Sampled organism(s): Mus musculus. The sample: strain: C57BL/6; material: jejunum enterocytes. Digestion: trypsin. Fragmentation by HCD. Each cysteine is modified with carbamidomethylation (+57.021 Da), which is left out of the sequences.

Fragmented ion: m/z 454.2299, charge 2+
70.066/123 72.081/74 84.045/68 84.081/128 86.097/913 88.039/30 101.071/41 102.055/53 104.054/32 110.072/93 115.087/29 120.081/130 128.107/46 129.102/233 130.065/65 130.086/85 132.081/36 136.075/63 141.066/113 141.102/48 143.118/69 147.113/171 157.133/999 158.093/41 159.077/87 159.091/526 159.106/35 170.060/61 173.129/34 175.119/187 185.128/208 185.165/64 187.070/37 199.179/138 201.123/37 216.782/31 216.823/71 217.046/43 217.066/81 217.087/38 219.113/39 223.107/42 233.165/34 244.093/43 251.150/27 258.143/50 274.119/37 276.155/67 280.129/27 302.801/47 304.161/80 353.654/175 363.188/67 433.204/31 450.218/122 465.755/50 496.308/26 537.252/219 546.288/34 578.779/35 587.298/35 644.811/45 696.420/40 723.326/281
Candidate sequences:
  ALWSSSEK, 0.99
Error: +0.6 ppm
Matched intensity: 63%
Bonds covered: 6 of 7
From protein: Sulfotransferase 2B1 (Sult2b1, O35400)
Residues: 8-15
Assignments: 147.113 is y1, 276.155 is y2, 363.188 is y3, 450.218 is y4, 537.252 is y5, 723.326 is y6, 185.128 is b2, 129.102 is y1-H2O, 130.086 is y1-NH3, 258.143 is y2-H2O, 353.654 is y6-NH3++, 157.133 is a2, 274.119 is int WS, 84.045 is imm E-H2O, 84.081 is imm K-NH3, 86.097 is imm L/I, 102.055 is imm E, 159.091 is imm W